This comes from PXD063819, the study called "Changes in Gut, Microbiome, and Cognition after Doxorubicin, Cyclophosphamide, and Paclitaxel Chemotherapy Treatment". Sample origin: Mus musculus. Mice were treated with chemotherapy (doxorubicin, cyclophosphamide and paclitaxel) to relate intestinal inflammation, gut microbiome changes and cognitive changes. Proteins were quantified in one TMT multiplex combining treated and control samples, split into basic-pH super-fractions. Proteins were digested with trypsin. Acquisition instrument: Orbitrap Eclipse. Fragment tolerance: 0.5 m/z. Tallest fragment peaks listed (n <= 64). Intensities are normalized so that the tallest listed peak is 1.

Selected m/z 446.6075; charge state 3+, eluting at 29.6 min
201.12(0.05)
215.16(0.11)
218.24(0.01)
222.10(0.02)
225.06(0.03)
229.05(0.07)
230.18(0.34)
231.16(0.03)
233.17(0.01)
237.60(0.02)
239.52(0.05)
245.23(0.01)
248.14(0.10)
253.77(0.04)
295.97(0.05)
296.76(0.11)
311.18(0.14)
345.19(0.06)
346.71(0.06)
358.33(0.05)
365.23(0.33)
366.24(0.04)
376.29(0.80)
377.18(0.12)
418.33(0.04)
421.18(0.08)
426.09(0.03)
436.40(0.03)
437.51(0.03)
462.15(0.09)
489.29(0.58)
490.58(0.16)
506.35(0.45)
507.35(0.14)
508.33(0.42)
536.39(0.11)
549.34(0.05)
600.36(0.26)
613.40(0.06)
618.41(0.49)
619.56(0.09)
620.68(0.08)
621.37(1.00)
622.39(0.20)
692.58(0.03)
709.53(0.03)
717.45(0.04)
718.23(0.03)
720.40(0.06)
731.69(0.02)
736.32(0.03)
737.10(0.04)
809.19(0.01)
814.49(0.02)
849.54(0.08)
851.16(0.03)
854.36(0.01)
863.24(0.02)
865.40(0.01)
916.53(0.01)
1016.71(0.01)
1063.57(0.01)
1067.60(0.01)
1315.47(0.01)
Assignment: [TMT6plex]-LYDVEIK[TMT6plex], confident, 99%
Error: -0.1 ppm; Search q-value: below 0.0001; Protein: Sucrase-isomaltase, intestinal (Sis, F8VQM5); Protein's organism: Mus musculus; Observed mass: 1336.801 Da; Order not fixed by the main ion series: L1-Y2
Marked peaks:
- 311.18: b3^2
- 358.33: y1-18
- 376.29: y1
- 377.18: y1 13C
- 489.29: y2
- 506.35: b2
- 507.35: b2 13C
- 600.36: y3-18
- 618.41: y3
- 619.56: y3 13C
- 621.37: b3
- 622.39: b3 13C
- 717.45: y4
- 720.40: b4
- 849.54: b5